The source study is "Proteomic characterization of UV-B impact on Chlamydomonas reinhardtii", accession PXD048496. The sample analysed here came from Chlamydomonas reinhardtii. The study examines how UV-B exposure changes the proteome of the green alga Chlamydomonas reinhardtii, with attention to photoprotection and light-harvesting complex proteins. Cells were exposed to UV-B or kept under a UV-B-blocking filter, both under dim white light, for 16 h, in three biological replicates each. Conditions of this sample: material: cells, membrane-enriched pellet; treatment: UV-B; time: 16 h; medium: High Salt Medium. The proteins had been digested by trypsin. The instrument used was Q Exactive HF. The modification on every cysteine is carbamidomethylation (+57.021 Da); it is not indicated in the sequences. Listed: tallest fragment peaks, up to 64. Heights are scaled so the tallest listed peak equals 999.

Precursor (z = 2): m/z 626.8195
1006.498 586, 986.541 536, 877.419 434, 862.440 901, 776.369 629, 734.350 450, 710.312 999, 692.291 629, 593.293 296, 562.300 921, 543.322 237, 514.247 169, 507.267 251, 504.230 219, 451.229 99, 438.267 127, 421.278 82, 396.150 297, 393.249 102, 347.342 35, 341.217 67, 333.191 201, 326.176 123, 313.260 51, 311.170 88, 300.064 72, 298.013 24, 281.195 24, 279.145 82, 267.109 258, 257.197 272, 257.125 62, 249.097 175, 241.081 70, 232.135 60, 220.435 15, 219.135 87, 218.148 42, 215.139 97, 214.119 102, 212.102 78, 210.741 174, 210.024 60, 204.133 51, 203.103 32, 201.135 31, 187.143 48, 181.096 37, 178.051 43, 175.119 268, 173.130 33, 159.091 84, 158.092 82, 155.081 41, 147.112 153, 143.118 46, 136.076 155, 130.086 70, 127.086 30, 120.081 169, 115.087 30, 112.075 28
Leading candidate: EHELSNPIWK
Confidence in the match: highly likely
Mods: none | Formula: C57H85N15O17 | Monoisotopic mass: 1251.6248 Da | Error: -0.3 ppm | Share of listed intensity explained: 39% | Backbone bonds with an ion: 6 of 9 | Protein match: glutamate synthase (ferredoxin) (CHLRE_12g514050v5, A0A2K3D3L7) | Neutral mass: 1251.624 Da | Residues whose order the peaks leave open: L4-N6, P7-I8
Annotation: y1 = 147.112, y2 = 333.191, y4 = 543.322, y8 = 986.541, y9(2+) = 562.300, b2 = 267.109, b3 = 396.150, b6 = 710.312, y1-NH3 = 130.086, b2-H2O = 249.097, b6-H2O = 692.291, imm W = 159.091